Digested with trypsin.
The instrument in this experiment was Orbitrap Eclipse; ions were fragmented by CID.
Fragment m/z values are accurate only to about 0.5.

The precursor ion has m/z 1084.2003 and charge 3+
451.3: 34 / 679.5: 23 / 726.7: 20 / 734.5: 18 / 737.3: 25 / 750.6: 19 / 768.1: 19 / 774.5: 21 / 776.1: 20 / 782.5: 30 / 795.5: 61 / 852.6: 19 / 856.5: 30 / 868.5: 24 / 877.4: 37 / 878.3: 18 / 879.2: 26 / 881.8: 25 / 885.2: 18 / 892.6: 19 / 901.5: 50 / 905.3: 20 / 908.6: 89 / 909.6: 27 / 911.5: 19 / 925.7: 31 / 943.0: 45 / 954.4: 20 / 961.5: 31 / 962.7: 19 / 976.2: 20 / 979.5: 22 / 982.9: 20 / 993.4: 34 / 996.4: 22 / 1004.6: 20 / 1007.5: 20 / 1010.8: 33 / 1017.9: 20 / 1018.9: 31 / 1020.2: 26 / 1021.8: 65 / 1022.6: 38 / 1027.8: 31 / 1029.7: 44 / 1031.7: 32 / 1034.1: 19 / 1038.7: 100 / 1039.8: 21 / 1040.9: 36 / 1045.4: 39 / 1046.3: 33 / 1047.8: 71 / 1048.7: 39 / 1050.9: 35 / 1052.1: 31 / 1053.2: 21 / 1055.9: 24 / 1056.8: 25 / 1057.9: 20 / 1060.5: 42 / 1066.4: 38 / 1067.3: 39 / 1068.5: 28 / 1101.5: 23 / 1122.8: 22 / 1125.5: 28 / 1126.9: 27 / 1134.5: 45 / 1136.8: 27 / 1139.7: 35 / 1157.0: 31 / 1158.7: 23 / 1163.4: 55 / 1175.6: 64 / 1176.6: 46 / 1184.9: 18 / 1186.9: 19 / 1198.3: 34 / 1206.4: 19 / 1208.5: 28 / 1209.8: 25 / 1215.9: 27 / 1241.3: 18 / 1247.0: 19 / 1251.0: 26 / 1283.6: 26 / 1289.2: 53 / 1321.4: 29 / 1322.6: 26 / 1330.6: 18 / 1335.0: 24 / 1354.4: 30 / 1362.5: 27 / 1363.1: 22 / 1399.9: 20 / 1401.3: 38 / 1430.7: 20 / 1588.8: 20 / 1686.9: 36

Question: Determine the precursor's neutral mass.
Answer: Take the m/z, subtract 1.00728, multiply what remains by 3, and you get 3249.579 Da.

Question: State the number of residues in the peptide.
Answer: Length: 25 residues.

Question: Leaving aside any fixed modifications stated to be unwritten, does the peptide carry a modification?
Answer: Yes, the peptide carries a TMTpro tag on K25.

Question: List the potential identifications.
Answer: QWIVFDGDVDPEWVENLNSVLDDNK[TMTpro] (secure)

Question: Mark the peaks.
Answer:
451.3 y(1)
795.5 y(4)
908.6 y(5)
909.6 y(5) isotope
925.7 y(13)²⁺
961.5 b(8)
962.7 b(8) isotope
1007.5 y(6)
1038.7 y(15)²⁺
1060.5 b(9)
1122.8 b(19)²⁺
1136.8 y(17)-H2O²⁺
1175.6 b(10)
1176.6 b(10) isotope
1208.5 y(8)
1289.2 y(20)²⁺
1686.9 b(14)

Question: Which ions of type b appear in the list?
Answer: b8, b9, b10, b14 and b19.

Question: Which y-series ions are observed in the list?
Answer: y1, y4, y5, y6, y8, y13, y15 and y20.